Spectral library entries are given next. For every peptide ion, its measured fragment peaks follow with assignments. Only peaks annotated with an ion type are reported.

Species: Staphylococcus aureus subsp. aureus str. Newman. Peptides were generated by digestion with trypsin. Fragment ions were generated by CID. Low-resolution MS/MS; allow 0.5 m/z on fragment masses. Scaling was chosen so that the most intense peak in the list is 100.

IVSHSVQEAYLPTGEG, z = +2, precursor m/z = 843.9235
peak_mz:460.2 | intensity:51 | ion:y5+
peak_mz:573.3 | intensity:31 | ion:y6+
peak_mz:623.4 | intensity:2 | ion:b6+
peak_mz:736.3 | intensity:7 | ion:y7+
peak_mz:751.4 | intensity:4 | ion:b7+
peak_mz:806.3 | intensity:10 | ion:b15++
peak_mz:880.4 | intensity:7 | ion:b8+
peak_mz:951.5 | intensity:10 | ion:b9+
peak_mz:1114.6 | intensity:41 | ion:b10+
peak_mz:1227.6 | intensity:100 | ion:b11+
peak_mz:1228.6 | intensity:3 | ion:b11+ 13C
Estimated confidence: very high, 99%

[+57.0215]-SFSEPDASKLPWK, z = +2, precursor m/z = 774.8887
peak_mz:264.1 | intensity:13 | ion:a2+
peak_mz:292.1 | intensity:7 | ion:b2+
peak_mz:333.2 | intensity:3 | ion:y2+
peak_mz:361.3 | intensity:5 | ion:b3-H2O+
peak_mz:430.3 | intensity:26 | ion:y3+
peak_mz:490.2 | intensity:13 | ion:b4-H2O+
peak_mz:508.2 | intensity:6 | ion:b4+
peak_mz:521.5 | intensity:12 | ion:y9++
peak_mz:543.4 | intensity:10 | ion:y4+
peak_mz:629.5 | intensity:14 | ion:y11++
peak_mz:671.5 | intensity:3 | ion:y5+
peak_mz:702.9 | intensity:4 | ion:y12++
peak_mz:758.5 | intensity:9 | ion:y6+
peak_mz:759.6 | intensity:4 | ion:y6+ 13C
peak_mz:766.1 | intensity:31 | ion:precursor-H2O++
peak_mz:829.6 | intensity:14 | ion:y7+
peak_mz:944.6 | intensity:5 | ion:y8+
peak_mz:1006.6 | intensity:5 | ion:b9+
peak_mz:1023.6 | intensity:7 | ion:y9-H2O+
peak_mz:1041.6 | intensity:100 | ion:y9+
peak_mz:1042.7 | intensity:28 | ion:y9+ 13C
peak_mz:1101.5 | intensity:10 | ion:b10-H2O+
peak_mz:1119.6 | intensity:35 | ion:b10+
peak_mz:1120.6 | intensity:15 | ion:b10+ 13C
peak_mz:1257.7 | intensity:27 | ion:y11+
peak_mz:1258.7 | intensity:12 | ion:y11+ 13C
peak_mz:1402.7 | intensity:6 | ion:b12+
peak_mz:1403.9 | intensity:3 | ion:b12+ 13C
Estimated confidence: high, 85%

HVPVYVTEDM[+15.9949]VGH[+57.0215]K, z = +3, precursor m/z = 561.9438
peak_mz:209.1 | intensity:5 | ion:a2+
peak_mz:237.1 | intensity:12 | ion:b2+
peak_mz:495.2 | intensity:2 | ion:y8++
peak_mz:497.4 | intensity:2 | ion:y4+
peak_mz:544.7 | intensity:6 | ion:y9++
peak_mz:596.3 | intensity:3 | ion:b5+
peak_mz:695.3 | intensity:5 | ion:b6+
peak_mz:696.4 | intensity:1 | ion:b6+ 13C
peak_mz:715.6 | intensity:7 | ion:y12-H2O++
peak_mz:724.6 | intensity:100 | ion:y12++
peak_mz:759.5 | intensity:4 | ion:y6+
peak_mz:773.9 | intensity:3 | ion:y13++
peak_mz:989.6 | intensity:3 | ion:y8+
Estimated confidence: high, 85%

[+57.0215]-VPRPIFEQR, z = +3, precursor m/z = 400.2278
peak_mz:129.1 | intensity:7 | ion:a1+
peak_mz:303.2 | intensity:3 | ion:y2+
peak_mz:432.2 | intensity:2 | ion:y3+
peak_mz:448.9 | intensity:2 | ion:b7++
peak_mz:473.3 | intensity:2 | ion:y7++
peak_mz:522.0 | intensity:100 | ion:y8++
Estimated confidence: high, 85%